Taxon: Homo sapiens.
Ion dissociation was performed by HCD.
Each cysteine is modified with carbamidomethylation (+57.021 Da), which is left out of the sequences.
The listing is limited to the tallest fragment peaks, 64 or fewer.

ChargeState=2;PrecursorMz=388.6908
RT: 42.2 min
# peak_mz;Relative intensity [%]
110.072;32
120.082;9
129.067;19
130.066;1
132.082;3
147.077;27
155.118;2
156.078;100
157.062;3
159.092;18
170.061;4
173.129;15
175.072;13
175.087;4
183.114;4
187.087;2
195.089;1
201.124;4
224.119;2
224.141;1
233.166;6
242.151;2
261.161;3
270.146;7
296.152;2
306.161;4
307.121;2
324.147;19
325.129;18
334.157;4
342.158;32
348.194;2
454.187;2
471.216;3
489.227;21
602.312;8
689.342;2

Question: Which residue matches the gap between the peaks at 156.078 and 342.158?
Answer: The difference is 186.080, which corresponds to tryptophan (W), residue mass 186.079.

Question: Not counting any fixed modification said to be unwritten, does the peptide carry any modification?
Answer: No modification to report.

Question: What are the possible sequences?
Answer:
#1 SSLFWH - 0.99

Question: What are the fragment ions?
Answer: 156.078 is y1; 342.158 is y2; 489.227 is y3; 602.312 is y4; 689.342 is y5; 175.072 is b2; 324.147 is y2-H2O; 471.216 is y3-H2O; 157.062 is b2-H2O; 270.146 is b3-H2O; 147.077 is a2; 173.129 is internal SL-CO; 183.114 is internal SL-H2O; 201.124 is internal SL; 233.166 is internal LF-CO; 261.161 is internal LF; 306.161 is internal FW-CO; 334.157 is internal FW; 348.194 is internal SLF; 110.072 is Imm-H; 120.082 is Imm-F; 159.092 is Imm-W

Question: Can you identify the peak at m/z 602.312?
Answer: The identity of the m/z 602.312 peak is y4: the last 4 residues (LFWH), charge 1+.

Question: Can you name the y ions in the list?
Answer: y1, y2, y3, y4 and y5.

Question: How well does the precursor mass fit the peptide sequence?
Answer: Referenced to the computed m/z of 388.6899, the error is +2.2 ppm.